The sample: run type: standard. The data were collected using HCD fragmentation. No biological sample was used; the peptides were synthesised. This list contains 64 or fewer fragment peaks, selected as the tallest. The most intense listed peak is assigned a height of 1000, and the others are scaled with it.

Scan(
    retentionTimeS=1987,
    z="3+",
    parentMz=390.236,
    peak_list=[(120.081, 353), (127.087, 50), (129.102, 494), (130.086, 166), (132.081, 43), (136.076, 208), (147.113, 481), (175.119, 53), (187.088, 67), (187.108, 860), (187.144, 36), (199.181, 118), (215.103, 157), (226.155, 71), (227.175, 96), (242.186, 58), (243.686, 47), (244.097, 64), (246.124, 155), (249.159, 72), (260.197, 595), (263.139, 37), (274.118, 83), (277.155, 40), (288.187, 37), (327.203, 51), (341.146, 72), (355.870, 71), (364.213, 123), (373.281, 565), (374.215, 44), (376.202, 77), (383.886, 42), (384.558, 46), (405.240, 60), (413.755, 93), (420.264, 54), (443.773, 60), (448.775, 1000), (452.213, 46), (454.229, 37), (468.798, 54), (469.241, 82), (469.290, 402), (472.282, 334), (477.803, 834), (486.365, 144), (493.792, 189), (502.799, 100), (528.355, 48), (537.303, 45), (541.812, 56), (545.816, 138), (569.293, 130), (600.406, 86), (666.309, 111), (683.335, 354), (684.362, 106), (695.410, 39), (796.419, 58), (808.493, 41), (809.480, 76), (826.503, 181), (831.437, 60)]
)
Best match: DVKPENILIK [99%]
Modified residues: none | Chemical formula: C53H93N13O16 | Theoretical neutral mass: 1167.6863 Da | Share of listed intensity explained: 63% | Cleavages seen: 7 of 9 | Order not shown by the fragments: D1-V2, P4-E5
Annotated peaks:
129.10 → y1-H2O
130.09 → y1-NH3
147.11 → y1
187.11 → a2
187.14 → y3 2+
199.18 → internal IL-CO
215.10 → b2
226.16 → internal KP
227.18 → internal IL
242.19 → y2-H2O
243.69 → y4 2+
260.20 → y2
341.15 → internal PEN
373.28 → y3
384.56 → prec-NH3 3+
405.24 → y7-NH3 2+
413.76 → y7 2+
454.23 → internal PENI
468.80 → y8-H2O 2+
469.24 → internal KPEN
469.29 → y8-NH3 2+
477.80 → y8 2+
486.37 → y4
569.29 → b5
600.41 → y5
666.31 → b6-NH3
683.34 → b6
796.42 → b7
808.49 → y7-H2O
809.48 → y7-NH3
826.50 → y7